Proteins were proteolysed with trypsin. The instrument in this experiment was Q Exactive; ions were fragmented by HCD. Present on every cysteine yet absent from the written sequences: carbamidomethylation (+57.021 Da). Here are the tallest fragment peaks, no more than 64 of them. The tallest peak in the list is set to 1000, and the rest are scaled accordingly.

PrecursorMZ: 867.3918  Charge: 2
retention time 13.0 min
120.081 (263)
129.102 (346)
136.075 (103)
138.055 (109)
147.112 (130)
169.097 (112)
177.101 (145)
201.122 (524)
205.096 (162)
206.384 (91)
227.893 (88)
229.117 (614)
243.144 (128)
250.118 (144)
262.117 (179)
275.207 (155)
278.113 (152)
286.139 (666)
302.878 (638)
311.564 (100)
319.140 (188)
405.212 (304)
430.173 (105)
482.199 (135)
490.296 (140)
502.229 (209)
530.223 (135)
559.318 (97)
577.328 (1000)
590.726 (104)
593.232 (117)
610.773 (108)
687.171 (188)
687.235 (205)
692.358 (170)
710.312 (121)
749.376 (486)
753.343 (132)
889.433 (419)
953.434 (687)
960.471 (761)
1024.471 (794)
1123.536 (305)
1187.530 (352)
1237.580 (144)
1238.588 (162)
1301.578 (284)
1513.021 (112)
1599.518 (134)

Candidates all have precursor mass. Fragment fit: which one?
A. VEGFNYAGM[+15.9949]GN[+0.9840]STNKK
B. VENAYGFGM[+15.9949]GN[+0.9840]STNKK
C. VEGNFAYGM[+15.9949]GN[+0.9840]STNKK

A
Count the b and y ions that match: 14 for A, 9 for B and 11 for C.

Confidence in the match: 0.99
Fragment ions: imm. F (120.08) | y1-H2O (129.10) | imm. Y (136.08) | y1 (147.11) | GF-CO internal (177.10) | a2 (201.12) | GF internal (205.10) | b2 (229.12) | NK internal (243.14) | NY-CO internal (250.12) | FN internal (262.12) | y2 (275.21) | NY internal (278.11) | b3 (286.14) | GFN internal (319.14) | GFNY internal (482.20) | y4 (490.30) | b5-NH3 (530.22) | y5-H2O (559.32) | y5 (577.33) | y6 (692.36) | b6 (710.31) | y7 (749.38) | y14^2 (753.34) | y9-CH4SO (889.43) | y9 (953.43) | y10-CH4SO (960.47) | y10 (1024.47) | y11-CH4SO (1123.54) | y11 (1187.53) | y12-CH4SO (1237.58) | y12-CH4SO+i (1238.59) | y12 (1301.58)